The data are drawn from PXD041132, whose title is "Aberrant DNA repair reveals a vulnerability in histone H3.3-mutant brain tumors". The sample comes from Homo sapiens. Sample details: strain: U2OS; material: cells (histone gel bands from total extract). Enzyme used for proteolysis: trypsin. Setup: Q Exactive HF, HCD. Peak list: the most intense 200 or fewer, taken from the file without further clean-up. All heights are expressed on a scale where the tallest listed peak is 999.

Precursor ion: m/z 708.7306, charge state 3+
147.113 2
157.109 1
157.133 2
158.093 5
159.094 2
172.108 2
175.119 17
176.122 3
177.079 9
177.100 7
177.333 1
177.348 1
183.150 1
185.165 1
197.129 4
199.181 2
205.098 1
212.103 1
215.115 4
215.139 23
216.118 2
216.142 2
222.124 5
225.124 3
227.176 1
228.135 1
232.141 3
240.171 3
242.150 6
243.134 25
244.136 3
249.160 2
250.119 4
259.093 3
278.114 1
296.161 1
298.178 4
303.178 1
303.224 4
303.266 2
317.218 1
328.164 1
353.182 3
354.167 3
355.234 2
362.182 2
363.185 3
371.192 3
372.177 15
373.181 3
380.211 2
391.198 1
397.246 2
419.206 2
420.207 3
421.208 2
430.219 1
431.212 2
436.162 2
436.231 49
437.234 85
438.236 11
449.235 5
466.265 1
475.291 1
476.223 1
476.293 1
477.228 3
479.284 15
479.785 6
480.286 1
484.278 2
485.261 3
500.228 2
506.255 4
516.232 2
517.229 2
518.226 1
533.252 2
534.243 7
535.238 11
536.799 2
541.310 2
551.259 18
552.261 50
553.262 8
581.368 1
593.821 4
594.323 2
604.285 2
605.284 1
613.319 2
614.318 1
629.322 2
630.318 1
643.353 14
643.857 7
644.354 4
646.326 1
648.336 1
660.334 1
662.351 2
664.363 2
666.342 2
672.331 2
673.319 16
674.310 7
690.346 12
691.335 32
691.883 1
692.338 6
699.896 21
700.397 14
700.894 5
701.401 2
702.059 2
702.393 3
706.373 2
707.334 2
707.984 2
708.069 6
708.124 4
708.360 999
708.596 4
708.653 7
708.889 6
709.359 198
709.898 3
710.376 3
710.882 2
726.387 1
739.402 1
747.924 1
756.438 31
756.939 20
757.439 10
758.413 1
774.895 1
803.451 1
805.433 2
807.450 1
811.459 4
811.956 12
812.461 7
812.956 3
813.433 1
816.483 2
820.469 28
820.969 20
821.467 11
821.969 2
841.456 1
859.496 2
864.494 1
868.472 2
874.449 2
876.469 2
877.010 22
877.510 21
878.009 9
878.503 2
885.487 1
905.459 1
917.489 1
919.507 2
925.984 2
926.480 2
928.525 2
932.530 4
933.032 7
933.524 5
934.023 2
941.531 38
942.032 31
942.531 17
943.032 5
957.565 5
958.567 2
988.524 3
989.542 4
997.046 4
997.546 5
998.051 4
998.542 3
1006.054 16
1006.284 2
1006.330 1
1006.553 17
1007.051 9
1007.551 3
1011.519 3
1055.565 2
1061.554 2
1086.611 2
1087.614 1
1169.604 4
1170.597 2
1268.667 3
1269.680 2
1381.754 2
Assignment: IEELQLIVNDK(prop)SQNLRR [85%]
Modifications: propionylation on K11 | Calculated monoisotopic mass: 2123.1699 Da | Precursor mass error: +0.0 ppm | Bonds covered: 11 of 16 | Protein: 26S proteasome regulatory subunit 8 (PSMC5, P62195) | Residues: 28-44 | Organism: Homo sapiens | Precursor neutral mass: 2123.170 Da
Ions assigned: y1-H2O+ = 157.109 | y1-NH3+ = 158.093 | y1+ = 175.119 | y1+ isotope = 176.122 | int LI-CO = 199.181 | a2+ = 215.139 | a2+ isotope = 216.142 | b2-H2O+ = 225.124 | int LI = 227.176 | int NL = 228.135 | int LQ = 242.150 | b2+ = 243.134 | b2+ isotope = 244.136 | int EE = 259.093 | int ELQ-H2O = 353.182 | b3-H2O+ = 354.167 | int LQL = 355.234 | int ELQ = 371.192 | b3+ = 372.177 | b3+ isotope = 373.181 | y7++ = 479.284 | y7++ isotope = 479.785 | y7++ 2nd isotope = 480.286 | int ELQL = 484.278 | b4+ = 485.261 | y8++ = 536.799 | y9++ = 593.821 | y9++ isotope = 594.323 | b5+ = 613.319 | b5+ isotope = 614.318 | y10++ = 643.353 | y10++ isotope = 643.857 | y10++ 2nd isotope = 644.354 | y11++ = 699.896 | y11++ isotope = 700.397 | y11++ 2nd isotope = 700.894 | y11++ 3rd isotope = 701.401 | y12-NH3++ = 747.924 | y12++ = 756.438 | y12++ isotope = 756.939 | y12++ 2nd isotope = 757.439 | y13-H2O++ = 811.459 | y13-NH3++ = 811.956 | y13-NH3++ isotope = 812.461 | y13-NH3++ 2nd isotope = 812.956 | y13++ = 820.469 | y13++ isotope = 820.969 | y13++ 2nd isotope = 821.467 | y13++ 3rd isotope = 821.969 | y14++ = 877.010 | y14++ isotope = 877.510 | y14++ 2nd isotope = 878.009 | y14++ 3rd isotope = 878.503 | y15-H2O++ = 932.530 | y15-H2O++ isotope = 933.032 | y15++ = 941.531 | y15++ isotope = 942.032 | y15++ 2nd isotope = 942.531 | y15++ 3rd isotope = 943.032 | y7+ = 957.565 | y7+ isotope = 958.567 | y16-H2O++ = 997.046 | y16-H2O++ isotope = 997.546 | y16-H2O++ 2nd isotope = 998.051 | y16++ = 1006.054 | y16++ isotope = 1006.553 | y16++ 2nd isotope = 1007.051 | y16++ 3rd isotope = 1007.551 | y8-NH3+ = 1055.565 | y9-NH3+ = 1169.604 | y9-NH3+ isotope = 1170.597 | y10-NH3+ = 1268.667 | y10-NH3+ isotope = 1269.680 | y11-NH3+ = 1381.754